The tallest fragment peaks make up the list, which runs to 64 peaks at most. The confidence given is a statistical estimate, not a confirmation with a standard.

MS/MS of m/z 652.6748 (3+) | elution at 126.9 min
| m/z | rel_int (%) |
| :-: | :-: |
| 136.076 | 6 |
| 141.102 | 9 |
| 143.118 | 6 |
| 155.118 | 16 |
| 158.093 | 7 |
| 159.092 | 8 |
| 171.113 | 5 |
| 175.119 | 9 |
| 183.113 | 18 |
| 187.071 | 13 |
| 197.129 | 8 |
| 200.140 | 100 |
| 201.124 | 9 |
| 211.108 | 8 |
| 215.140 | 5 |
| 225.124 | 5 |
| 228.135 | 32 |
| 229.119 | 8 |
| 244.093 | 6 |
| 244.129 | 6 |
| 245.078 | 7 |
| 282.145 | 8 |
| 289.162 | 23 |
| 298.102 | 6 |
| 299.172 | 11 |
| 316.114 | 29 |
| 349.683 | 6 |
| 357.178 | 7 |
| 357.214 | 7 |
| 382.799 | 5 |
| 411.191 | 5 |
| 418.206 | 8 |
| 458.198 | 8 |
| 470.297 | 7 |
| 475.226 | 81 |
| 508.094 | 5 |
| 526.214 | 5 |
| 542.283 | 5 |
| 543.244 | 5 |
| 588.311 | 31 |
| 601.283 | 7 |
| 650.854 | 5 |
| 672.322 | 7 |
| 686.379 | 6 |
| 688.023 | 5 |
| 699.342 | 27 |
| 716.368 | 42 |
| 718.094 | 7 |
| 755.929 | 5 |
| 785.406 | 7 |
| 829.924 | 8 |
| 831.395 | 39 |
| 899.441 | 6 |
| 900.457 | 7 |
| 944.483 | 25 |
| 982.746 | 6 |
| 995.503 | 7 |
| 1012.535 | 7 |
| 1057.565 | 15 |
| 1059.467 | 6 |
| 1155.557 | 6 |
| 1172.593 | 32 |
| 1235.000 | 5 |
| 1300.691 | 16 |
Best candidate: NLADEIKDLLDQLGEGGR, probability 99%
Theoretical neutral mass: 1954.9960 Da; Share of listed intensity explained: 80%; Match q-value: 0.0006; Measured neutral mass: 1955.003 Da
Ions assigned: internal LG-CO (143.118) | y1-NH3 (158.093) | internal LG (171.113) | y1 (175.119) | internal AD (187.071) | a2 (200.140) | internal DL-CO (201.124) | b2-NH3 (211.108) | b2 (228.135) | internal DL (229.119) | internal DQ (244.093) | internal KD (244.129) | internal DE (245.078) | b3-NH3 (282.145) | y3 (289.162) | internal ADE-H2O (298.102) | b3 (299.172) | internal ADE (316.114) | y7-H2O^2 (349.683) | internal LDQ (357.178) | internal IKD (357.214) | y4 (418.206) | y5-NH3 (458.198) | internal IKDL (470.297) | y5 (475.226) | b5-NH3 (526.214) | b5 (543.244) | y6 (588.311) | y12^2 (650.854) | y7-NH3 (699.342) | y7 (716.368) | y8 (831.395) | b8 (899.441) | y9 (944.483) | b9-NH3 (995.503) | b9 (1012.535) | y10 (1057.565) | y11-NH3 (1155.557) | y11 (1172.593) | y12 (1300.691)

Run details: The protein sample was treated with trypsin for digestion. MS instrument: Q Exactive | fragmentation: HCD.